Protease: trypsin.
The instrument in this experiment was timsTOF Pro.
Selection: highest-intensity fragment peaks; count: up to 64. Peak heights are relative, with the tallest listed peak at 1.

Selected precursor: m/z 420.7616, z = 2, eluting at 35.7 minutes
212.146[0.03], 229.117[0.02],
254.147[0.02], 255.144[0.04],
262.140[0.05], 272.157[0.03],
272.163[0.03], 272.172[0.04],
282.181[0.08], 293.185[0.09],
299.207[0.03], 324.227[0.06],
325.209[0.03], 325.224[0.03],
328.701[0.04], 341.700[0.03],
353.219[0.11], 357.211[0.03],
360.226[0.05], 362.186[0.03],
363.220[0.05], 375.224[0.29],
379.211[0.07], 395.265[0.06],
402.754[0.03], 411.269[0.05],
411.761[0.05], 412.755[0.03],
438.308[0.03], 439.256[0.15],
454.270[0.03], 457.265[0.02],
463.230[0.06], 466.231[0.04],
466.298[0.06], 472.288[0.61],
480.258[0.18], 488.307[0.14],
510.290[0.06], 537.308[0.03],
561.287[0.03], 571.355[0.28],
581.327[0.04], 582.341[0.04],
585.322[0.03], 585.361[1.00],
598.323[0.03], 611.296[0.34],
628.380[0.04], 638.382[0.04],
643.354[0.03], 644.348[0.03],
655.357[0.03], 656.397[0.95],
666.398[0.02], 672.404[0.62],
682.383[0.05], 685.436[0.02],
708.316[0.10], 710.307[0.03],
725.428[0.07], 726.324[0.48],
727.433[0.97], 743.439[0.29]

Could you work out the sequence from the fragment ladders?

Charge 2+ and m/z 420.7616 put the neutral mass of the precursor at 839.509 Da.

Take water plus a proton (19.018) as the start and read the y series from the C-terminus:
y2 262.140: +243.122 = a gap consistent with D + K, or R + S
y3 375.224: +113.084 = L/I
y4 488.307: +113.083 = L/I
y5 585.361: +97.054 = P
y6 656.397: +71.036 = A
y7 727.433: +71.036 = A
From: last y ion; to: whole peptide (MH+); difference: 113.08 = L/I

With a proton (1.007) as the starting point, the b ladder from the N-terminus reads:
b(n) 353.219: +352.212 = a gap that this step does not resolve
b(n) 466.298: +113.079 = L/I
Subtracting water and the last b ion from MH+: 356.21 = a gap that this step does not resolve

So far the sequence reads LAAPLL[243.122 Da], with masses in place of the unread parts. I and L are not distinguished.

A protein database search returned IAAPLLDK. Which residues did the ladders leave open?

Gap 243.122 -> DK (243.122)
The whole peptide comes to 839.512 Da, against 839.509 measured.

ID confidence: 0.99
Peak assignments:
| m/z | ion |
|---|---|
| 262.140 | y2 |
| 282.181 | int(APL) |
| 293.185 | y5++ |
| 324.227 | int(PLL) |
| 325.224 | a4 |
| 328.701 | y6++ |
| 353.219 | b4 |
| 357.211 | y3-H2O |
| 375.224 | y3 |
| 395.265 | int(APLL) |
| 411.761 | parent-H2O++ |
| 438.308 | a5 |
| 439.256 | int(PLLD) |
| 466.298 | b5 |
| 488.307 | y4 |
| 585.361 | y5 |
| 638.382 | y6-H2O |
| 656.397 | y6 |
| 727.433 | y7 |
Probable co-eluting peptide: IDMTGFR, charge 2, m/z 420.21; its peaks: b2 229.117, y3 379.211, y4 480.258, y5 611.296, y6 726.324